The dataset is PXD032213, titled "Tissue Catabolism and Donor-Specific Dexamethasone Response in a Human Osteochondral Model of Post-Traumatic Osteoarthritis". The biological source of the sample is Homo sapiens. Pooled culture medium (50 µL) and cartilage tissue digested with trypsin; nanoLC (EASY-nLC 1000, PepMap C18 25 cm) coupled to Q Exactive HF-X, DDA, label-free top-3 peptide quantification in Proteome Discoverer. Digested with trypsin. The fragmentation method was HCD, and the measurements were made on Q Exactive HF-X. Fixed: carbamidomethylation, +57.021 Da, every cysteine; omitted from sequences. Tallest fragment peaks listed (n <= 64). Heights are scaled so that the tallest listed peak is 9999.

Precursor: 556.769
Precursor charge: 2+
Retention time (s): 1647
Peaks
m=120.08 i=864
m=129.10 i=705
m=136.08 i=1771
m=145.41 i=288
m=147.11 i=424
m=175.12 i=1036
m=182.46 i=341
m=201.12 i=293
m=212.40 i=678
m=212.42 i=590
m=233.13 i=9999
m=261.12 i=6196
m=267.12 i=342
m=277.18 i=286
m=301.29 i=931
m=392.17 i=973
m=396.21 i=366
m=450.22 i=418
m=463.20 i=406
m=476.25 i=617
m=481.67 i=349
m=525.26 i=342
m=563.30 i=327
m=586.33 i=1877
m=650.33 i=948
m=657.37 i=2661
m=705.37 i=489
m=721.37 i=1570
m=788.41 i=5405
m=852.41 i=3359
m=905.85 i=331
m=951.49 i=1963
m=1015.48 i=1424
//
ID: PYMASLQM(ox)R (very high, 99%)
PTMs: oxidation on M8; Chemical formula: C47H77N13O14S2; Matched intensity: 80%; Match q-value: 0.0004; From protein: Myeloblastin (PRTN3, P24158); Measured neutral mass: 1111.523 Da; Residues whose order the peaks leave open: Q7-M8
Ion assignments:
233.13  a2
261.12  b2
788.41  y7-CH4SO
852.41  y7
657.37  y6-CH4SO
586.33  y5-CH4SO
136.08  imm(Y)
721.37  y6
1015.48  y8
175.12  y1
392.17  b3
650.33  y5
450.22  y3
463.20  b4
563.30  y4
201.12  internal-SL